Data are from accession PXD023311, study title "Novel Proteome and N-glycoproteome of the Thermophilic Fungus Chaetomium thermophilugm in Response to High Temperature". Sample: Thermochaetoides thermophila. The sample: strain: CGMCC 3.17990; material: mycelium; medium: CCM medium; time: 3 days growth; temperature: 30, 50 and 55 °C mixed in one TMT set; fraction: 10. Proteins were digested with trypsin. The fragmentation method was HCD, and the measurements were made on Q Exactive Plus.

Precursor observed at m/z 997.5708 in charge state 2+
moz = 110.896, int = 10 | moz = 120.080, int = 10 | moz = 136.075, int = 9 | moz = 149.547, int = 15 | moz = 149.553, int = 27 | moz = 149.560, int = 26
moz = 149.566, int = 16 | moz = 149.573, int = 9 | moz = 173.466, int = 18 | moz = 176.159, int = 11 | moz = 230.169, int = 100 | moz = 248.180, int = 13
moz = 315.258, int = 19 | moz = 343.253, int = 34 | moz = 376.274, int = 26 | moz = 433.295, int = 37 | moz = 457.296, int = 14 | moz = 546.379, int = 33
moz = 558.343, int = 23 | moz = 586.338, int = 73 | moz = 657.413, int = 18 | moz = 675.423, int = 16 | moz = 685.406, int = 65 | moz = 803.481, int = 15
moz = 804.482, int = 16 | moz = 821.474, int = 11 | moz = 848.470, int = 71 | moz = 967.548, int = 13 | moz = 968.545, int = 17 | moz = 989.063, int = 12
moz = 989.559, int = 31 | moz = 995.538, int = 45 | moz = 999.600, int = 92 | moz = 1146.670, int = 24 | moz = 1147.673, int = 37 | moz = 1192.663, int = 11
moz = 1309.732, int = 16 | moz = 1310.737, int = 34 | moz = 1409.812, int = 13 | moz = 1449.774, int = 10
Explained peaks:
376.274  y1 +K(tmt)
433.295  y2 +G
546.379  y3 +L
675.423  y4 +E
803.481  y5 +Q
999.600  y7 +PV
1146.670  y8 +F
1309.732  y9 +Y
343.253  b1 +(tmt)-L
457.296  b2 +N
586.338  b3 +E
685.406  b4 +V
848.470  b5 +Y
995.538  b6 +F
657.413  y4-H2O
315.258  a1
558.343  a3
967.548  a6
989.063  precursor-NH3(2+)
120.080  imm. F
136.075  imm. Y
230.169  intact tag
Putative IDs:
1) (tmt)-LNEVYFPVQELGK(tmt) (confident, 99%)
PTMs: a TMT 6/10/11-plex tag on the N-terminus and a TMT 6/10/11-plex tag on K13; Calculated mass: 1993.1290 Da; Explained intensity: 70%; Backbone bonds with an ion: 11 of 12; Protein match: Uncharacterized protein (CTHT_0070440, G0SHL3); Protein positions: 235-247; Organism: Chaetomium thermophilum; Observed mass: 1993.127 Da; Residues the ladder does not order: P7-V8